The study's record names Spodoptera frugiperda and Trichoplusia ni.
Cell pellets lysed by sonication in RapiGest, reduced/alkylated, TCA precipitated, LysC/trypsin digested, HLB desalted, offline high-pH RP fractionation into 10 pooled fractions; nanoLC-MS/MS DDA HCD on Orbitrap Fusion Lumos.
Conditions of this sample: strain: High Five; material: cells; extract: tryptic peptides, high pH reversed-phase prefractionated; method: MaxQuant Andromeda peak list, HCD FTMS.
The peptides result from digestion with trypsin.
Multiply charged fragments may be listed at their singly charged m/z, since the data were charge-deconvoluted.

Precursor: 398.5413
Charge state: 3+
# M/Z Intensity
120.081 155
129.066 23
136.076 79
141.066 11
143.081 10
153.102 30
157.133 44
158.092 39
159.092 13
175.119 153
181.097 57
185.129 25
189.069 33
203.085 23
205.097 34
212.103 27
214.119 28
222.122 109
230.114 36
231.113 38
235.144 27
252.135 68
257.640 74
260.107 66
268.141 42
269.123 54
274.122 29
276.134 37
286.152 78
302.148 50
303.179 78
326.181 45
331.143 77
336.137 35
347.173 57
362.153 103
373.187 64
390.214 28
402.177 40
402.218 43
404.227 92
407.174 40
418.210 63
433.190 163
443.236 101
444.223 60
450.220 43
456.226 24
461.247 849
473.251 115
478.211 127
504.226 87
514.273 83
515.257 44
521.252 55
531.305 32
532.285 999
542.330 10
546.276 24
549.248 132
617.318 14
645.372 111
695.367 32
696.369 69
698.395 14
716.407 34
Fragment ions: 175.119 (y1 +R); 303.179 (y2 +Q); 404.227 (y3 +T); 461.247 (y4 +G); 532.285 (y5 +A); 645.372 (y6 +L); 716.407 (y7 +A); 205.097 (b2 +FG); 336.137 (b3 +M); 407.174 (b4 +A); 478.211 (b5 +A); 549.248 (b6 +A); 158.092 (y1-NH3); 286.152 (y2-NH3); 443.236 (y4-H2O); 444.223 (y4-NH3); 222.122 (y4-H2O++); 514.273 (y5-H2O); 515.257 (y5-NH3); 257.640 (y5-H2O++); 698.395 (y7-H2O); 450.220 (a5); 521.252 (a6); 129.066 (int AG); 143.081 (int AA); 157.133 (int AL-CO); 185.129 (int AL); 189.069 (int GM); 203.085 (int MA); 212.103 (int TQ-H2O); 214.119 (int AAA); 230.114 (int TQ); 260.107 (int GMA); 274.122 (int MAA); 331.143 (int GMAA); 120.081 (F immonium)
Sequence: FGMAAALAGTQR
Confidence: high
Chemical formula: C51H84N16O15S
Calculated monoisotopic mass: 1192.6023 Da
Error: -0.2 ppm
Cleavages seen: 10 of 11
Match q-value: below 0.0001
Precursor neutral mass: 1192.602 Da
Residues the ladder does not order: F1-G2